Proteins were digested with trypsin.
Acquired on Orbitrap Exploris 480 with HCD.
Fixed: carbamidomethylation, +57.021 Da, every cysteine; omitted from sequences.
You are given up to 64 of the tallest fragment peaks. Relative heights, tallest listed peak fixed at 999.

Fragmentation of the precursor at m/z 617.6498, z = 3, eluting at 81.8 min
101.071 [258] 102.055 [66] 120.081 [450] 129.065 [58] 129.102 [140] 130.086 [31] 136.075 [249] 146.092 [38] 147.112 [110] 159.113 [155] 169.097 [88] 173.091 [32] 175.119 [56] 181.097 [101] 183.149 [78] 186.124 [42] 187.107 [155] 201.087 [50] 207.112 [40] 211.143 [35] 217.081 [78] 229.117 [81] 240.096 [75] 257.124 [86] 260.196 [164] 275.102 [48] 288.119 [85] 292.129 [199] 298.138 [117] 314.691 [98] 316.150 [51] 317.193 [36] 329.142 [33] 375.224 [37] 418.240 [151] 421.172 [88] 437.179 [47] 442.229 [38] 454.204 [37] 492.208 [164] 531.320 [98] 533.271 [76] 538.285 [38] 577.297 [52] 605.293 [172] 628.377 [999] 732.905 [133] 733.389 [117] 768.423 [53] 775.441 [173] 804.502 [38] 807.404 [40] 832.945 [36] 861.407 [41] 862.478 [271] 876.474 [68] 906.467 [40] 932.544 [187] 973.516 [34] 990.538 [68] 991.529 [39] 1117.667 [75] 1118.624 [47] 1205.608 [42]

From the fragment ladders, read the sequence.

The 3+ precursor ion, m/z 617.6498, has neutral mass 1849.928 Da.

y series, read from the C-terminus, starting from water plus a proton (19.018):
y1 175.119: +156.101 = R
y3 317.193: +142.074 = perhaps A + A
y4 418.240: +101.047 = T
y5 531.320: +113.080 = L/I
y6 628.377: +97.057 = P
y7 775.441: +147.064 = F
y8 862.478: +87.037 = S
y9 990.538: +128.060 = Q
From the final y ion to the whole peptide (MH+): 860.40 = a stretch that the mass alone does not identify

Reading from the N-terminal end, the b series starts at a proton (1.007):
b2 292.129: +291.122 = tentatively Q + Y, order unknown
b3 421.172: +129.043 = E
b4 492.208: +71.036 = A
b5 605.293: +113.085 = L/I
b7 861.407: +256.114 = perhaps Q + Q

Reading, N- to C-terminus: <gap 291.122>EAL<gap 256.114>QSFPLT<gap 142.074>R (unresolved stretches are given as masses). Read L as L or I.

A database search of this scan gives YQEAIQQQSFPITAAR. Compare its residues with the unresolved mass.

Gap 291.122 -> YQ (291.122)
Gap 256.114 -> QQ (256.117)
Gap 142.074 -> AA (142.074)
Its calculated mass is 1849.932 Da, and the precursor gives 1849.928.

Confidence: firm, 99%
Peak annotations:
mz,ion
101.071,Q immonium
102.055,E immonium
120.081,F immonium
136.075,Y immonium
173.091,TA internal
175.119,y1
183.149,PI-CO internal
201.087,EA internal
211.143,PI internal
257.124,QQ internal
275.102,b2-NH3
292.129,b2
314.691,y6++
317.193,y3
329.142,QEA internal
418.240,y4
421.172,b3
442.229,QEAI internal
492.208,b4
531.320,y5
577.297,a5
605.293,b5
628.377,y6
775.441,y7
861.407,b7
862.478,y8
973.516,y9-NH3
990.538,y9
Apparently also in the isolation window: VSEAPSYGKPAILYDLK [z=3] - y1 147.112, b2 187.107, y2 260.196, b3 316.150, y3 375.224, y4 538.285, y8 932.544